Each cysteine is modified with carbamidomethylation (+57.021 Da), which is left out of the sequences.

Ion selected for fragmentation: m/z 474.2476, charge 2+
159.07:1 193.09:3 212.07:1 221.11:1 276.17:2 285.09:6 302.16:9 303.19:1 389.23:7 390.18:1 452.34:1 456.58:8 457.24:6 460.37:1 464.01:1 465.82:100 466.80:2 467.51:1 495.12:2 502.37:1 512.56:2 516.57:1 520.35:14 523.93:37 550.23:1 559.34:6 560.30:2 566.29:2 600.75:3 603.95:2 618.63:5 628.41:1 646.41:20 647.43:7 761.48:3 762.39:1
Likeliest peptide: WDSGLLTR (prob. 99%)
Mods: none
Error: -6.9 ppm
Matched intensity: 18%
Backbone bonds with an ion: 3 of 7
Organism: Chlamydomonas reinhardtii
Residues the ladder does not order: S3-L6, T7-R8
Fragment annotation:
276.17  y2
285.09  b2-NH3
302.16  b2
646.41  y6
647.43  y6+i
761.48  y7
762.39  y7+i

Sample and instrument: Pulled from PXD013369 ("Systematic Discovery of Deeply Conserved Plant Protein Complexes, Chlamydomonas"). Sample organism: Chlamydomonas reinhardtii. Conditions of this sample: run type: fraction series; strain: UTEX 2337 (cell wall-less); material: whole cells; extract: nuclear extract (CelLytic PN kit); method: size exclusion fractionation (BioSep-SEC-s4000), Orbitrap Fusion; fraction: 34. Proteins were subjected to digestion with trypsin. Fragment tolerance: 0.5 m/z.